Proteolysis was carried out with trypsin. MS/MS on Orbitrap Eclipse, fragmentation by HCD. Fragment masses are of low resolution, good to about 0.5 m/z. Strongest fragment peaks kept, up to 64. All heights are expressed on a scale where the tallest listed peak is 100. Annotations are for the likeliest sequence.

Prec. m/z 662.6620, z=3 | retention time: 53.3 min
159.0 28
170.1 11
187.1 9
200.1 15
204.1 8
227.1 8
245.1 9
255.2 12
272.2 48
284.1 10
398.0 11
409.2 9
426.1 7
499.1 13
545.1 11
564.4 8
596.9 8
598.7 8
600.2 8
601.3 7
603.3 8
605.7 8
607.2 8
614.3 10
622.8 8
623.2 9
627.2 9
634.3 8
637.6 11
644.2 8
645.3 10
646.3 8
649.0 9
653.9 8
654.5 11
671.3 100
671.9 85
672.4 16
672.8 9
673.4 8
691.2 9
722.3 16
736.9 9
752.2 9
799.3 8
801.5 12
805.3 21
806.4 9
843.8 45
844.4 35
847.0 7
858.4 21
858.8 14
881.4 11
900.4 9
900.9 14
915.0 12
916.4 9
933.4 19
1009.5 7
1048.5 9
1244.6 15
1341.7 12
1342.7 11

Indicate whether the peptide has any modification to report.
The answer is no.

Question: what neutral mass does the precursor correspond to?
The expression (m/z − 1.00728) × 3 evaluates to 1984.964 Da.

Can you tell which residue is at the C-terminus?
It is lysine (K).

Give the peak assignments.
- y7, 805.3
- y8 +Q, 933.4
- y9 +D, 1048.5
- y11 +PV, 1244.6
- y11 2+, 623.2
- y12 +P, 1341.7
- y12 2+, 671.3
- y13 2+ +T, 722.3
- y15 2+ +DE, 843.8
- y16 2+ +I, 900.9
- b5, 645.3
- y5-H2O, 603.3
- y6-NH3, 691.2
- y8-NH3, 916.4
- b5-H2O, 627.2
- a2, 272.2
- W immonium, 159.0
- y7 isotope, 806.4
- y12 isotope, 1342.7

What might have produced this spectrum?
WIDETPPVDQPSRFGNK, probability 99%